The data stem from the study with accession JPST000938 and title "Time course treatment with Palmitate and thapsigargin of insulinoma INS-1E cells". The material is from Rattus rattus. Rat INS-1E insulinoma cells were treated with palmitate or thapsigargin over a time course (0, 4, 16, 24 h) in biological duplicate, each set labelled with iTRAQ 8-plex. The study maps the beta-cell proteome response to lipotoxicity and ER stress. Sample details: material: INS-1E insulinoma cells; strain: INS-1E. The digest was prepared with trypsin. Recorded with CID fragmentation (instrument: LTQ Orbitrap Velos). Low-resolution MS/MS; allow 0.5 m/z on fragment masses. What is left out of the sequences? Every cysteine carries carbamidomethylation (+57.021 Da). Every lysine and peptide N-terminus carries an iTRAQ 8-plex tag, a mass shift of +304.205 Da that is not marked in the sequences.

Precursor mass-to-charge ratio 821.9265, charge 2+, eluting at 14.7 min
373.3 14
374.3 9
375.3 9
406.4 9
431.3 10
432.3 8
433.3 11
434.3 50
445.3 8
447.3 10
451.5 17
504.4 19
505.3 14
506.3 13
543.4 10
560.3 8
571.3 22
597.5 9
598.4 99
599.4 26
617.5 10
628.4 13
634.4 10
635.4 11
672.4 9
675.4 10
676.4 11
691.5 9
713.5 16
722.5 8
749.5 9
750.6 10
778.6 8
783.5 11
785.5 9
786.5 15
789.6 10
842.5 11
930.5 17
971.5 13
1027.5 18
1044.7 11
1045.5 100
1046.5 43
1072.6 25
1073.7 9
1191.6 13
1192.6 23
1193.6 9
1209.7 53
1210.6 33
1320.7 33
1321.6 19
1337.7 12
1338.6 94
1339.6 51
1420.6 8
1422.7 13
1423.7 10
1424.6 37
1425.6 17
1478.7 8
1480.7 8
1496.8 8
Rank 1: EHTEEDFK (confident, 99%)
Modified residues: only the fixed ones
Chemical formula: C58[13C]14H111N17[15N]2O24
Theoretical neutral mass: 1641.8460 Da
Error: -4.6 ppm
Bonds covered: 7 of 7
Protein: Mitochondrial ribosomal protein L48 (Mrpl48, A0ABK0LPD6)
Residues whose order the peaks leave open: none
Assignments: 451.5 = y1 | 598.4 = y2 | 713.5 = y3 | 842.5 = y4 | 971.5 = y5 | 1072.6 = y6 | 1209.7 = y7 | 434.3 = b1 | 571.3 = b2 | 672.4 = b3 | 930.5 = b5 | 1045.5 = b6 | 1192.6 = b7 | 433.3 = y1-18 | 1191.6 = y7-18 | 783.5 = b4-18 | 1027.5 = b6-18 | 406.4 = a1 | 543.4 = a2 | 599.4 = y2+i | 1046.5 = b6+i | 1073.7 = y6+i | 1193.6 = b7+i | 1210.6 = y7+i